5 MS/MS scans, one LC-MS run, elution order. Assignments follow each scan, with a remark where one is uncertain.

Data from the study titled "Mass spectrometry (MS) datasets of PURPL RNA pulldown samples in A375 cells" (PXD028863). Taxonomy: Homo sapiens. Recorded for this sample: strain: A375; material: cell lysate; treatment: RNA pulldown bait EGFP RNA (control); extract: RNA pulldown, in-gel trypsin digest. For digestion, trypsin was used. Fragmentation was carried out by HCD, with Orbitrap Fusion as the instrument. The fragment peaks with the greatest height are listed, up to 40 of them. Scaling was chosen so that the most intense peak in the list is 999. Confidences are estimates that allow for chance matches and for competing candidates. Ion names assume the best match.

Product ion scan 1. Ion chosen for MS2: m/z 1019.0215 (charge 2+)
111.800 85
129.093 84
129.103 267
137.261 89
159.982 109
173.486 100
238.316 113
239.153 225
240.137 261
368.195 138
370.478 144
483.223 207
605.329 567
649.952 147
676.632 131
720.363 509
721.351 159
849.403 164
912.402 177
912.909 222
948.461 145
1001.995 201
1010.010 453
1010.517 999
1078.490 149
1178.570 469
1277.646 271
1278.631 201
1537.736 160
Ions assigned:
mz,ion
1010.517,p-NH3²⁺
605.329,y7
720.363,y8
1178.570,y12
1010.010,p-H2O²⁺
1277.646,y13
129.103,y1-H2O
240.137,b2-NH3
239.153,b2-H2O
483.223,b5-NH3
849.403,y9
948.461,y10
368.195,b4-NH3
Assignment: QKGADFLVTEVEN(+0.98)GGSLGSK
Est. probability: 90%
Other contenders: none close
Mods: deamidation on N13; Error: +10.9 ppm; Share of listed intensity explained: 67%

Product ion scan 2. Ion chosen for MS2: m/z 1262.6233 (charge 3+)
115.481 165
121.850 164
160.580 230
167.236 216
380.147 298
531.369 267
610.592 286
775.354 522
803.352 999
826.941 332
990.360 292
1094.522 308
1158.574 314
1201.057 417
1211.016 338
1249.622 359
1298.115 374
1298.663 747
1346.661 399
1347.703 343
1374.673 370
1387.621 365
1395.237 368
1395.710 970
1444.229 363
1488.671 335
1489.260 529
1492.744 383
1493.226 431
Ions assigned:
mz,ion
803.352,b7
775.354,a7
1201.057,y22²⁺
1346.661,y25²⁺
1298.115,y24²⁺
1249.622,y23²⁺
1094.522,b10
Assignment: YGPQYGHPPPPPPPPEYGPHADSPVLMVYGLDQ(+0.98)SK
Est. probability: 25%
Other contenders: YGPQYGHPPPPPPPPEYGPHADSPVLMVYGLDQSK picked at isotope +1 20%; other 55%

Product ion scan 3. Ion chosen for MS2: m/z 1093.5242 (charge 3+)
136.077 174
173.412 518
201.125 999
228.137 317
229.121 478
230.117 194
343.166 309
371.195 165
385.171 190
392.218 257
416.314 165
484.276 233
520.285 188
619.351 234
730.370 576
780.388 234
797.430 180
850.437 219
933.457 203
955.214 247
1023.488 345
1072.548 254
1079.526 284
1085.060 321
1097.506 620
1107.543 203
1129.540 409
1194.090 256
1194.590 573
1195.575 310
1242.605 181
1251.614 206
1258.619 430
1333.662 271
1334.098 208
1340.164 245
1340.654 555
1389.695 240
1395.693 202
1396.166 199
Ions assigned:
mz,ion
201.125,a2
730.370,y7-H2O
1194.590,y12
229.121,b2
1258.619,y23²⁺
1079.526,y20²⁺
392.218,y4
1194.090,y22²⁺
1340.164,y24²⁺
619.351,y6
780.388,y15²⁺
933.457,y9
1107.543,y11
1395.693,y25-NH3²⁺
520.285,y5
136.077,Imm-Y
Assignment: DIENQYETQITQIE(+14.02)HEVSSSGQEVQSSAK
Est. probability: 20%
Other contenders: DIENQYE(+14.02)TQITQIEHEVSSSGQEVQSSAK 10%; DIENQYETQITQIEHE(+14.02)VSSSGQEVQSSAK 5%; other 65%

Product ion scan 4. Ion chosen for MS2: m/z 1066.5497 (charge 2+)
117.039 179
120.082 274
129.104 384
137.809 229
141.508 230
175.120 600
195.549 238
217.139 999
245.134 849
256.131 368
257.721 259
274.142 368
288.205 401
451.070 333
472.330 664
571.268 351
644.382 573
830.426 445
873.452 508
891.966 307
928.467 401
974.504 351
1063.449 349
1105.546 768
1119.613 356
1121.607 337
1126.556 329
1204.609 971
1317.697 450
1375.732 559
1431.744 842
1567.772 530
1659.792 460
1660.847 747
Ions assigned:
mz,ion
217.139,a2
1204.609,y11
245.134,b2
1431.744,y14
1105.546,y10
472.330,y4
175.120,y1
644.382,y6
873.452,y8
1317.697,y12
830.426,y16²⁺
928.467,b9
288.205,y2
974.504,y9
Assignment: MLLDPMGGIVMTNDGN(+0.98)AILR
Est. probability: 90%
Other contenders: none close
Mods: deamidation on N16; Error: +17.5 ppm; Share of listed intensity explained: 55%

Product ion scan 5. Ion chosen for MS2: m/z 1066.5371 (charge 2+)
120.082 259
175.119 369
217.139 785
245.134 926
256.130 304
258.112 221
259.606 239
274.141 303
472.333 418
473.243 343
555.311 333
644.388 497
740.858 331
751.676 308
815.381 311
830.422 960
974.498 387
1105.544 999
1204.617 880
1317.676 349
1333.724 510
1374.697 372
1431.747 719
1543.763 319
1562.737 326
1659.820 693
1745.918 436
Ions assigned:
mz,ion
1105.544,y10
830.422,y16²⁺
245.134,b2
1204.617,y11
217.139,a2
1431.747,y14
1659.820,y16
644.388,y6
472.333,y4
974.498,y9
1374.697,y13
175.119,y1
1317.676,y12
473.243,b4
1562.737,y15
815.381,b8
Assignment: MLLDPMGGIVMTNDGN(+0.98)AILR
Est. probability: 95%
Other contenders: none close
Mods: deamidation on N16; Error: +5.7 ppm; Share of listed intensity explained: 72%